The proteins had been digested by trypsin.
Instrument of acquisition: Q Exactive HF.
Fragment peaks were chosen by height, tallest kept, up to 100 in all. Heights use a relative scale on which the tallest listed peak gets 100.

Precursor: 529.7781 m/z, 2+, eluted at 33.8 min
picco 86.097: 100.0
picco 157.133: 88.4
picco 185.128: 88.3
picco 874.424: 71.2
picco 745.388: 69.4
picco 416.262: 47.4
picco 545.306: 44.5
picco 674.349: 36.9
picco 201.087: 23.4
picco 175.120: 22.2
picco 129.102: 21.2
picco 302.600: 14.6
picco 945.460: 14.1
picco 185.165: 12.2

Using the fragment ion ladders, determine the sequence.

The precursor sits at m/z 529.7781 with charge 2+, so the neutral mass is 1057.542 Da.

y series, read from the C-terminus, starting from water plus a proton (19.018):
y1 175.120: +156.102 = R
y? 416.262: +241.142 = a gap that fits L/I + Q (order open)
y? 545.306: +129.044 = E
y? 674.349: +129.043 = E
y? 745.388: +71.039 = A
y? 874.424: +129.036 = E
y? 945.460: +71.036 = A
Going from the last y ion to the whole peptide (MH+): 113.09 = L/I

These steps get as far as LAEAEE<241.142>R, leaving the gaps open. L = Leu or Ile.

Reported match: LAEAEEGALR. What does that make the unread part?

GAL accounts for the 241.142 gap (calc. 241.143).
Calculated mass 1057.540 Da; observed 1057.542 Da.

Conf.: 99%
Peaks accounted for: immonium L/I 86.097; a2 157.133; y1 175.120; b2 185.128; internal-AE 201.087; y4 416.262; y5 545.306; y6 674.349; y7 745.388; y8 874.424; y9 945.460